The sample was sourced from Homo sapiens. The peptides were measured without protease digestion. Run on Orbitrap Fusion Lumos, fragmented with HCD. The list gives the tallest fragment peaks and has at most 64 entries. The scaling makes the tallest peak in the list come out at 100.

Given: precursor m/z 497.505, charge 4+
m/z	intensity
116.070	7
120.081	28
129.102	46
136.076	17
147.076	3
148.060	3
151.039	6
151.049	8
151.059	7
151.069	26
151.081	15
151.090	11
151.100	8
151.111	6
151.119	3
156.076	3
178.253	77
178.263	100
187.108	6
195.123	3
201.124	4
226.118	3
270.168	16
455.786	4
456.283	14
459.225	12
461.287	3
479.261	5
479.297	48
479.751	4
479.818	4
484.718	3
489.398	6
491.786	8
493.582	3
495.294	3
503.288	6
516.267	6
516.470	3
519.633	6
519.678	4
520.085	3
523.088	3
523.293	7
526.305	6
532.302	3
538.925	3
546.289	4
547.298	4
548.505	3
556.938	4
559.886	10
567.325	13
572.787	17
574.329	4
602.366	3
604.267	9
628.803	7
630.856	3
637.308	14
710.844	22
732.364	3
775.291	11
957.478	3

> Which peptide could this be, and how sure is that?
KHSTIFENLANKADRDQ 99%

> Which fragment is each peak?
120.081 F immonium, 147.076 y1, 459.225 y8 2+, 567.325 b5, 572.787 y10 2+, 604.267 y5, 637.308 y11 2+, 710.844 y12 2+, 732.364 y6, 957.478 b8

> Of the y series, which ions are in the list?
y1, y5, y6, y8, y10, y11 and y12.

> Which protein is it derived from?
Serotransferrin (TF, P02787), residues 225 to 241.